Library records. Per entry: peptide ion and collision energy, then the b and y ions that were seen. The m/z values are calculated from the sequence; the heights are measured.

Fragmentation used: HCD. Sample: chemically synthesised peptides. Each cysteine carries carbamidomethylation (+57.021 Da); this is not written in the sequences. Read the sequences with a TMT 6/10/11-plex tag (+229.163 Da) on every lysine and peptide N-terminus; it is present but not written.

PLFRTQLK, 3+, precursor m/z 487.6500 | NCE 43
245.184 10 y2++
327.223 50 b1
372.242 110 b4++
376.276 999 y1
422.766 30 b5++
437.787 40 y5++
440.307 809 b2
486.795 50 b6++
489.360 519 y2
511.321 90 y6++
543.337 40 b7++
567.863 90 y7++
587.375 260 b3
617.418 170 y3
718.466 210 y4
844.524 30 b5

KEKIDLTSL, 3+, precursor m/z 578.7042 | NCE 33
132.102 307 y1
219.134 768 y2
294.218 154 b1++
320.182 154 y3
358.739 231 b2++
537.368 154 b3++
593.910 154 b4++
651.423 999 b5++
707.965 538 b6++
758.489 768 b7++
802.005 231 b8++

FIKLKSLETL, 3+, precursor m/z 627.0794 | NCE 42
132.102 198 y1
233.150 290 y2
377.239 999 b1
424.294 302 b3++
480.836 163 b4++
490.323 465 b2
659.465 174 b5++
695.458 302 y8++
702.981 58 b6++
752.000 232 y9++
759.523 128 b7++
824.044 116 b8++
847.581 105 b3
919.566 267 y6
960.665 46 b4
1032.650 174 y7

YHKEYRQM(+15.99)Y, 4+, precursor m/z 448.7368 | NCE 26
182.081 200 y1
265.650 529 b2++
296.522 220 b3+++
329.117 30 y2
339.536 280 b4+++
393.234 200 b1
393.890 40 b5+++
444.279 130 b3++
445.924 280 b6+++
467.238 40 y8+++
488.610 390 b7+++
508.800 290 b4++
530.292 40 b2
537.622 999 b8+++
590.332 30 b5++
613.276 100 y4
631.824 240 y7++
668.382 40 b6++
776.340 200 y5
905.382 230 y6

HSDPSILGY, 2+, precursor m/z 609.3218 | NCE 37
182.081 190 y1
239.103 160 y2
333.674 100 b4++
352.187 30 y3
367.229 110 b1
377.190 240 b5++
433.732 20 b6++
454.261 80 b2
569.288 999 b3
666.341 40 b4
753.373 669 b5
866.457 270 b6
979.541 30 b7
1036.562 10 b8

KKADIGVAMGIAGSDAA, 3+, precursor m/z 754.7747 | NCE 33
161.092 70 y2
276.119 20 y3
420.173 10 y5
491.210 30 y6
565.879 230 b4++
587.428 20 b1
622.421 50 b5++
650.931 70 b6++
700.466 200 b7++
735.984 340 b8++
801.504 220 b9++
830.015 999 b10++
886.557 300 b11++
922.076 150 b12++
950.586 60 b13++
994.102 20 b14++
1051.616 70 b15++
1130.750 10 b4

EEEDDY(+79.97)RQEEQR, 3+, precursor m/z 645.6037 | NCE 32
175.119 130 y1
303.178 230 y2
359.213 40 b1
432.220 50 y3
488.255 40 b2
544.730 999 y7++
561.263 30 y4
602.243 220 y8++
617.298 50 b3
623.745 60 b7++
659.757 50 y9++
687.774 20 b8++
689.321 40 y5
724.278 20 y10++
732.325 130 b4
752.296 90 b9++
788.799 10 y11++
816.817 240 b10++
847.352 440 b5
880.846 90 b11++

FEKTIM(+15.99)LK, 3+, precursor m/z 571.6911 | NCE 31
318.701 17 y3++
376.276 183 y1
377.239 100 b1
432.273 200 b3++
482.797 383 b4++
489.360 216 y2
506.281 166 b2
539.339 999 b5++
604.396 150 y6++
612.857 166 b6++
636.395 283 y3
668.917 183 y7++
669.399 183 b7++
749.479 50 y4
850.527 50 y5
964.587 33 b4
1077.671 33 b5
1336.827 50 y7
1337.790 50 b7

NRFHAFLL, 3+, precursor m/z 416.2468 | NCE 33
132.102 160 y1
245.186 50 y2
250.661 20 b2++
392.724 440 b4++
428.243 999 b5++
501.777 959 b6++
558.319 100 b7++
855.479 20 b5
1002.547 10 b6

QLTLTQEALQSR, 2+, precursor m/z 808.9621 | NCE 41
175.119 420 y1
262.151 130 y2
358.229 999 b1
390.210 70 y3
471.313 450 b2
503.294 90 y4
572.361 470 b3
574.331 340 y5
685.445 370 b4
703.373 90 y6
786.492 230 b5
831.432 80 y7
914.551 120 b6
932.480 110 y8
1043.593 170 b7
1045.564 110 y9
1114.631 70 b8
1146.611 160 y10
1259.695 170 y11

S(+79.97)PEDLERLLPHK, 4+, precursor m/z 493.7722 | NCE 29
257.171 170 y2++
305.697 420 y3++
331.557 80 y6+++
362.239 30 y4++
374.571 40 y7+++
376.276 999 y1
397.169 320 b1
412.266 779 y8+++
450.608 250 y9+++
513.335 400 y2
525.973 500 y11+++
532.938 70 b11+++
561.353 60 y7++
568.763 140 b7++
617.895 70 y8++
623.264 80 b3
625.305 330 b8++
675.409 130 y9++
681.847 569 b9++
730.373 60 b10++
738.291 180 b4
980.418 20 b6

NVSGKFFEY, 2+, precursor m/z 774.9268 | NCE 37
182.081 40 y1
344.213 999 b1
443.282 509 b2
472.800 420 b5++
530.314 310 b3
546.334 450 b6++
587.335 220 b4
619.869 509 b7++
684.390 749 b8++
944.593 40 b5
962.518 130 y5
1019.540 260 y6
1106.572 480 y7
1205.640 250 y8